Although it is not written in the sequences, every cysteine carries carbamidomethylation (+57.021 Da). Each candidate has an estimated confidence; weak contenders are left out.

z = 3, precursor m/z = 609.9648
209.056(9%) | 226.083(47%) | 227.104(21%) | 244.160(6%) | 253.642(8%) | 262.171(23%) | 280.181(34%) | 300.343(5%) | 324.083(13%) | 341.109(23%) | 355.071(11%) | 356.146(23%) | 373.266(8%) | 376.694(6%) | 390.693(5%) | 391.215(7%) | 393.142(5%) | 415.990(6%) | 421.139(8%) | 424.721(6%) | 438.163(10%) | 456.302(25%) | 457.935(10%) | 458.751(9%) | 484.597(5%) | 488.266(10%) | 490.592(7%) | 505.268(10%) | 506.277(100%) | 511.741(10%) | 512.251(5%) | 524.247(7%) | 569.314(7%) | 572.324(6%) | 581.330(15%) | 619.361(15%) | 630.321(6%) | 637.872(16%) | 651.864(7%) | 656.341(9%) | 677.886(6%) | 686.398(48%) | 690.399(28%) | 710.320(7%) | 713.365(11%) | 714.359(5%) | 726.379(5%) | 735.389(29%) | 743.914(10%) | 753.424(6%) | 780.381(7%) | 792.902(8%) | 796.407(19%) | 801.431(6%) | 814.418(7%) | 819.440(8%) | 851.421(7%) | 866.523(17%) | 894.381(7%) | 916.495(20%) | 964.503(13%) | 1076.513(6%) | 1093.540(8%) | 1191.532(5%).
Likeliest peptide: ENDPLR[Label:13C(6)]T[Phospho]PEALPEEK[Label:2H(4)] (prob. 0.99)
Mods: a heavy SILAC label on R6, phosphorylation on T7 and a SILAC label on K15
Chemical formula: C68[13C]6H117[2H]4N20O31P
Monoisotopic mass: 1826.8697 Da
Matched intensity: 68%
Backbone bonds with an ion: 9 of 14
From protein: Zinc finger C3H1 domain-containing protein (ZFC3H1, O60293)
Residues: 760-774
Taxon: Homo sapiens
Peak identities:
280.181 → y2+
506.277 → y4+
253.642 → y4++
619.361 → y5+
690.399 → y6+
819.440 → y7+
916.495 → y8+
458.751 → y8++
630.321 → y10++
735.389 → y12++
490.592 → y12+++
792.902 → y13++
262.171 → y2-H2O+
391.215 → y3-H2O+
488.266 → y4-H2O+
801.431 → y7-H2O+
581.330 → y10-H3PO4++
637.872 → y11-H3PO4++
686.398 → y12-H3PO4++
726.379 → y12-H2O++
743.914 → y13-H3PO4++
226.083 → b2-H2O+
341.109 → b3-H2O+
438.163 → b4-H2O+
713.365 → b6-H2O+
714.359 → b6-NH3+
814.418 → b7-H3PO4+
894.381 → b7-H2O+
227.104 → PE internal
356.146 → PEE internal
373.266 → PLR[Label:13C(6)] internal
780.381 → PLR[Label:13C(6)]T[Phospho]PE internal

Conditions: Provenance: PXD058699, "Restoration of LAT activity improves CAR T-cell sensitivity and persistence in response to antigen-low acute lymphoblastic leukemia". Organism(s): Homo sapiens. The sample: strain: Jurkat (CD22BBz CAR clone) co-incubated with NALM6; material: cells; time: 15 min co-incubation; extract: phosphopeptides (TiO2 and Fe-NTA enrichment); fraction: high pH fraction 6. Peptides were produced with trypsin as the protease. Instrument and fragmentation method: Q Exactive HF-X, HCD.